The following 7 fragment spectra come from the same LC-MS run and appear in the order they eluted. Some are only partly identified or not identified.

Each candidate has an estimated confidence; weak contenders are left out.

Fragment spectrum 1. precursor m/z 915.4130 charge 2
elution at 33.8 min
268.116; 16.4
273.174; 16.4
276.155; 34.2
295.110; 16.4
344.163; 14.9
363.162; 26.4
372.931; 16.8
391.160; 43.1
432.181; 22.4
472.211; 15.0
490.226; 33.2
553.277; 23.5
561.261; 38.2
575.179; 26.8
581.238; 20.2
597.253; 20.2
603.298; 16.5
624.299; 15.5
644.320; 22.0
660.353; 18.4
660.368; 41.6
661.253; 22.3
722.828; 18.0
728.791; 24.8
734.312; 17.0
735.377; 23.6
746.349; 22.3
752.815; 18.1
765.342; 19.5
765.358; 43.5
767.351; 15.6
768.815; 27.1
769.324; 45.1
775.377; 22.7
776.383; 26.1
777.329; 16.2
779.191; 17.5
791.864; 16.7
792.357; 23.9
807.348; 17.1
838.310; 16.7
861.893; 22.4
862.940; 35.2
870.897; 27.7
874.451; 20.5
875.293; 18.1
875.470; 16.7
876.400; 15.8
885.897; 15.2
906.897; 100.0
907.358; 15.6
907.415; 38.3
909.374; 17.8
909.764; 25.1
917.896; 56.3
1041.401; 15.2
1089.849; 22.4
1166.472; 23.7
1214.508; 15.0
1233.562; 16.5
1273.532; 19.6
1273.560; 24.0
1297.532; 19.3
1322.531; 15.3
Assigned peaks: nothing assigned
Match: unassigned

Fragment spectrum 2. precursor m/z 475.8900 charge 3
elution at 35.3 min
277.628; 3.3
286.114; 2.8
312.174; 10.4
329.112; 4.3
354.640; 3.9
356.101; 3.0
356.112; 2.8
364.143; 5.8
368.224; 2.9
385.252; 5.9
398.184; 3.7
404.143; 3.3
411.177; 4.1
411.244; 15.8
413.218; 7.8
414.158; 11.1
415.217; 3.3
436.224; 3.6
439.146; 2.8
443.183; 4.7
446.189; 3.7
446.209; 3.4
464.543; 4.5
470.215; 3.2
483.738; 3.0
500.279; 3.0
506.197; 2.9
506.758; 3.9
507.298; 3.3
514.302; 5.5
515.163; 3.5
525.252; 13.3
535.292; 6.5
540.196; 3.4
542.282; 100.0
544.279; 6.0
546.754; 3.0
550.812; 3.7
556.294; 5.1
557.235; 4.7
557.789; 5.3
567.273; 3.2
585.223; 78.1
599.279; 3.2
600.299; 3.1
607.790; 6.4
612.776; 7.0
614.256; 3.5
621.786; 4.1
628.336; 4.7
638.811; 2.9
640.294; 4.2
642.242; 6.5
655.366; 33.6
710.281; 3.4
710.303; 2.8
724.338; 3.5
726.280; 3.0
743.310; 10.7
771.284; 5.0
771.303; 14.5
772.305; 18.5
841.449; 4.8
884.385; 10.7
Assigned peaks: {"y_2 +HR": 312.174, "y_3 +V": 411.244, "y_4 +M": 542.282, "y_5 +L": 655.366, "y_6 +W": 841.449, "y_8^2+ +GN": 506.758, "y_10^2+ +SD": 607.790, "b_4": 414.158, "b_6 +GN": 585.223, "b_7 +W": 771.303, "b_8 +L": 884.385, "y_4-NH3": 525.252, "y_10-NH3^2+": 599.279, "y_11-H2O^2+": 640.294, "a_7": 743.310, "p-NH3^3+": 470.215}
Match: QT(-18.01)SDGNWLMVHR, likely / QTSD(-18.01)GNWLMVHR, long shot / QTS(-18.01)DGNWLMVHR, long shot

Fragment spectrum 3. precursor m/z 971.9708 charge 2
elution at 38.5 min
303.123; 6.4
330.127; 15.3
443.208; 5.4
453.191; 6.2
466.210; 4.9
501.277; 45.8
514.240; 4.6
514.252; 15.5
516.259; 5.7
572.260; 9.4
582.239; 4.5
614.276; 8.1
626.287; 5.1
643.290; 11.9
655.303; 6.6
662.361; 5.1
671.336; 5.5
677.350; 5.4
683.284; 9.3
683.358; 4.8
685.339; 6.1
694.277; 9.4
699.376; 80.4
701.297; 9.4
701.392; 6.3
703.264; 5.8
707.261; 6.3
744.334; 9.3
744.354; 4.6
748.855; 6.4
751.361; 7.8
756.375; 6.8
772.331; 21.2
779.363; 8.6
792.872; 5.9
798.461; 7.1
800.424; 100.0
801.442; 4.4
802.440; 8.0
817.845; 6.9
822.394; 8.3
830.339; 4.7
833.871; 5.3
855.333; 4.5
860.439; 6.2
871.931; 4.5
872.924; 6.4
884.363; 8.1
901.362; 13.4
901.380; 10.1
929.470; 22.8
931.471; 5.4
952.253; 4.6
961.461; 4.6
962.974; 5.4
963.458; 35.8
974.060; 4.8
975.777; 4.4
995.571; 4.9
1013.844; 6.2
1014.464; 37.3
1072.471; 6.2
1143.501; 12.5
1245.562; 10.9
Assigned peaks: {"y_4": 501.277, "y_6 +PT": 699.376, "y_7 +T": 800.424, "y_8 +E": 929.470, "y_15^2+": 871.931, "b_3 +AEE": 330.127, "b_4 +L": 443.208, "b_5 +A": 514.252, "b_6 +E": 643.290, "b_7 +E": 772.331, "b_8 +E": 901.380, "b_9 +L": 1014.464, "b_10 +E": 1143.501, "a_7": 744.334, "p-H2O^2+": 962.974, "p-NH3^2+": 963.458}
Match: AEELAEEELETPTPTQR, near certain

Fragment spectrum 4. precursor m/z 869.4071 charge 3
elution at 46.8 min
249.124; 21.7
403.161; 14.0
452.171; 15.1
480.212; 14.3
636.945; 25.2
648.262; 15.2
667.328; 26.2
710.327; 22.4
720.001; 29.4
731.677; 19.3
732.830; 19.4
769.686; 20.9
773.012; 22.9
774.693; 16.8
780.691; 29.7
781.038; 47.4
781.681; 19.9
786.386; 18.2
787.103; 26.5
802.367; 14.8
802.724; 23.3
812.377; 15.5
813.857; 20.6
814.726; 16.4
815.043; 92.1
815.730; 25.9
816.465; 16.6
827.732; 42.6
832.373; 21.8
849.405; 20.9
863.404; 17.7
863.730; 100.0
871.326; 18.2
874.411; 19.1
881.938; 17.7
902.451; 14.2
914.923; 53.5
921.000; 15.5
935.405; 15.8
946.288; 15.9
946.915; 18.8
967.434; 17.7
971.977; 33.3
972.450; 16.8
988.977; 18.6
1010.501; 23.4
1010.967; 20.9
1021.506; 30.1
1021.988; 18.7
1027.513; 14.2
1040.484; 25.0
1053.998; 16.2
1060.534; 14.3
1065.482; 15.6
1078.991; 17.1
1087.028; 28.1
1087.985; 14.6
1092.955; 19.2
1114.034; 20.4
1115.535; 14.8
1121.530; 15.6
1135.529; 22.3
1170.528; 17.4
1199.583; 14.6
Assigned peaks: {"y_9": 1115.535, "y_14^2+": 849.405, "y_15^2+ +M": 914.923, "y_19^2+": 1121.530, "y_21^3+ +SN": 815.043, "b_4": 452.171, "b_20^2+": 1170.528, "y_2-H2O": 249.124, "b_6-NH3": 648.262, "p-H2O^3+": 863.404, "p-NH3^3+": 863.730}
Match: YSNSNVIMHETSQYHVQHLATF, toss-up

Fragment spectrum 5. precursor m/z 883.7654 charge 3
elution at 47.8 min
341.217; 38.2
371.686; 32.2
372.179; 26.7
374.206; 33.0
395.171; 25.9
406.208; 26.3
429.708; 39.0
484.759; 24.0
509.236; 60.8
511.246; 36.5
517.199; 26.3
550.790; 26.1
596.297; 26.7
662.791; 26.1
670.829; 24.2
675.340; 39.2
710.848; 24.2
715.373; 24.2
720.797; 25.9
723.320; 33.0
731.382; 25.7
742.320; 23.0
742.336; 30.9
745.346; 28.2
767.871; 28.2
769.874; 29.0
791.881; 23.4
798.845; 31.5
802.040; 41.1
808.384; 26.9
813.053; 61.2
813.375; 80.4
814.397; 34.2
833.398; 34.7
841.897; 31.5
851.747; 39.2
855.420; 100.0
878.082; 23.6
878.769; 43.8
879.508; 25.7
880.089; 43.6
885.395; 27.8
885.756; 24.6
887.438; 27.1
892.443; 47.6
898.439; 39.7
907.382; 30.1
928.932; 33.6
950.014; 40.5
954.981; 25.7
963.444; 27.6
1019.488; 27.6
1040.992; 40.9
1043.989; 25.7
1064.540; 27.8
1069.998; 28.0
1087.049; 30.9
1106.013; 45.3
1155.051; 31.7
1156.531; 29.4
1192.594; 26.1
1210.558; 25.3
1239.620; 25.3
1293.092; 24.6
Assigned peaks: {"y_6": 742.336, "y_7 +I": 855.420, "y_8^2+ +L": 484.759, "y_15^2+": 892.443, "y_17^2+ +C(+57.02)H": 1040.992, "y_19^2+ +VE": 1155.051, "y_20^3+ +Q": 813.053, "b_3 +VLQ": 341.217, "b_10": 1239.620, "y_20-NH3^2+": 1210.558, "b_12-H2O^2+": 710.848, "b_13-H2O^2+": 767.871, "p-NH3^3+": 878.082, "int. PYL": 374.206}
Match: VLQVEC(+57.02)HPYLAQNELIAHC(+57.02)QAR, very likely

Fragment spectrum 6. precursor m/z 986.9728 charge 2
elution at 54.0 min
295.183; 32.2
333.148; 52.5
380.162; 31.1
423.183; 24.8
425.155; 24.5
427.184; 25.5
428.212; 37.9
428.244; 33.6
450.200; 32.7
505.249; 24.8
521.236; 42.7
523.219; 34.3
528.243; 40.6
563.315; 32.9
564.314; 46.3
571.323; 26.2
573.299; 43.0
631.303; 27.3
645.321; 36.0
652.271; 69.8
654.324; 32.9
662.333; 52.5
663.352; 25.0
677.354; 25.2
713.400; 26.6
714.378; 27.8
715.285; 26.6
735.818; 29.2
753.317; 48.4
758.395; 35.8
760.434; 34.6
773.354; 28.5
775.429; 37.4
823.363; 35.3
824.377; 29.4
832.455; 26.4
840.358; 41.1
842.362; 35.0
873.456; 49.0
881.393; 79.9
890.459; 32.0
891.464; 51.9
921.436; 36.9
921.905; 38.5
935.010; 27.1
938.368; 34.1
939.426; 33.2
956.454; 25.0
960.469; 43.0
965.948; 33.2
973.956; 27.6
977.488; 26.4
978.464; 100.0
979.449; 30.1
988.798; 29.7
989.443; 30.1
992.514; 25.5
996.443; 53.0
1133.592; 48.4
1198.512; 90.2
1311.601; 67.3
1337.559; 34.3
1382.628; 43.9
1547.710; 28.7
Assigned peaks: {"y_4": 521.236, "y_5 +M": 652.271, "y_6 +T": 753.317, "y_7 +S": 840.358, "y_8 +V": 939.426, "y_9 +G": 996.443, "y_11 +DS": 1198.512, "y_12 +L": 1311.601, "y_13 +A": 1382.628, "y_14^2+ +Y": 773.354, "b_4": 428.244, "b_7 +YAL": 775.429, "b_8 +D": 890.459, "b_9 +S": 977.488, "b_11 +GV": 1133.592, "y_17-H2O^2+": 921.436, "y_17-NH3^2+": 921.905, "b_5-H2O": 573.299, "b_6-NH3": 645.321, "b_7-NH3": 758.395, "b_9-NH3": 960.469, "p-NH3^2+": 978.464, "int. NTYA": 450.200}
Match: LVNTYALDSGVSTMNEMK, near certain

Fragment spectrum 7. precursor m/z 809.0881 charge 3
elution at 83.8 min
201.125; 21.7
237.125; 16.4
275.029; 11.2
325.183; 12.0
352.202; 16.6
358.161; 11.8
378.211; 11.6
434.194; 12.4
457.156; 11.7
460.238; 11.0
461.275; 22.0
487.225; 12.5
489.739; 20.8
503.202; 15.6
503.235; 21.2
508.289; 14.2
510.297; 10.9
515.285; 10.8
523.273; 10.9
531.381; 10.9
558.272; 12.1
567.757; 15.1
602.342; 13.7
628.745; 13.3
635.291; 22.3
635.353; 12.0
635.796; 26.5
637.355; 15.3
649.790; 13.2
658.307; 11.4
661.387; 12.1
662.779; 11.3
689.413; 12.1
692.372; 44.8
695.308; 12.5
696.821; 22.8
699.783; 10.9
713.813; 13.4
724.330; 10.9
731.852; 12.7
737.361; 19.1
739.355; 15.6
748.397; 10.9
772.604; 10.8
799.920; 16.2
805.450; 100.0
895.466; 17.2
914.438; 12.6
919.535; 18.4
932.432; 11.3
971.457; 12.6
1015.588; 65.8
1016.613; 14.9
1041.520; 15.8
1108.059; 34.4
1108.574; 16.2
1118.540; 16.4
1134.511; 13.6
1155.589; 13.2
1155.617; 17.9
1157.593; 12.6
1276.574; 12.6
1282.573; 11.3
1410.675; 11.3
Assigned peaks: {"y_5": 635.353, "y_6 +G": 692.372, "y_7 +L": 805.450, "y_9 +PI": 1015.588, "y_9^2+": 508.289, "y_19^2+": 1108.059, "b_3 +(+26.02)-IAN": 325.183, "b_9^2+": 503.235, "b_10 +E": 1134.511, "b_10^2+": 567.757, "b_12 +YL": 1410.675, "y_3-NH3": 434.194, "y_11-H2O^2+": 637.355, "b_7-NH3": 737.361, "b_12-H2O^2+": 696.821}
Match: (+26.02)-IANDNSLNHEYLPILGLAEFR, long shot

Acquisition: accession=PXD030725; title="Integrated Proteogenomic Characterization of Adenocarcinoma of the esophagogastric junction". Source organism: Homo sapiens. Tissue ground under liquid nitrogen, lysed, TCA precipitated, trypsin digested; phosphopeptides enriched by IMAC; nanoElute reversed-phase gradient, timsTOF Pro in PASEF mode. Sample conditions: material: esophagogastric junction tissue. Digested with trypsin.